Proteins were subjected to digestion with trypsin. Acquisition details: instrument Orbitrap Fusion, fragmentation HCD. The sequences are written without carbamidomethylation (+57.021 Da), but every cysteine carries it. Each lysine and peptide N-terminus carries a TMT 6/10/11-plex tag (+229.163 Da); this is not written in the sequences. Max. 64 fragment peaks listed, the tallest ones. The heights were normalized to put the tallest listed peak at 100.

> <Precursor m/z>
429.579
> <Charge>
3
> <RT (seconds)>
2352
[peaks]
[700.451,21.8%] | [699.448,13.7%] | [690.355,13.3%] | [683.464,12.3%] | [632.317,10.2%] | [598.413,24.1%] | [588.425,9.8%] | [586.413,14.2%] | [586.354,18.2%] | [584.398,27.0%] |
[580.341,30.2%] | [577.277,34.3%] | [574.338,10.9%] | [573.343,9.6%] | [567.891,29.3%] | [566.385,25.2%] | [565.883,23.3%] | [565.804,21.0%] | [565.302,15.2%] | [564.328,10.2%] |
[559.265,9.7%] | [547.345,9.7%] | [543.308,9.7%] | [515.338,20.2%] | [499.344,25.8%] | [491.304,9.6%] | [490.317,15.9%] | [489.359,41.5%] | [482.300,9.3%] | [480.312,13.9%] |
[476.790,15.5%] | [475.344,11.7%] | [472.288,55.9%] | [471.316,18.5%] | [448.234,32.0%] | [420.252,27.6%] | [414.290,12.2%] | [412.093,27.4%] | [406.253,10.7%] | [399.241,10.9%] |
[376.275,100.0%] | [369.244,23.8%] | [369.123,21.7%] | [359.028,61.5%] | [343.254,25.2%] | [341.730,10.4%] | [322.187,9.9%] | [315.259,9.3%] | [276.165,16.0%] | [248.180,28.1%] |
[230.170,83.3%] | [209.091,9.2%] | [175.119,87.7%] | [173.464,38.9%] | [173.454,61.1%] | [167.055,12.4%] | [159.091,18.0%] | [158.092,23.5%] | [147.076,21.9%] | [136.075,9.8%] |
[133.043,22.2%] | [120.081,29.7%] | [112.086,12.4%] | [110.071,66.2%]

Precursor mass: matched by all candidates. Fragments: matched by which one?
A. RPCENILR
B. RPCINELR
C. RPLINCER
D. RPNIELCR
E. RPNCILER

Option: D; peptide: RPNIELCR. b and y ion matches: 3 for A, 2 for B, 1 for C, 6 for D and 2 for E.

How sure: firm
Peaks accounted for: 112.09 imm(R-NH3), 133.04 imm(C(cam)), 158.09 y1-NH3, 175.12 y1, 230.17 intact tag, 420.25 b5^2, 448.23 y3, 476.79 b6^2, 559.27 y4-H2O, 577.28 y4, 580.34 b3-NH3, 690.36 y5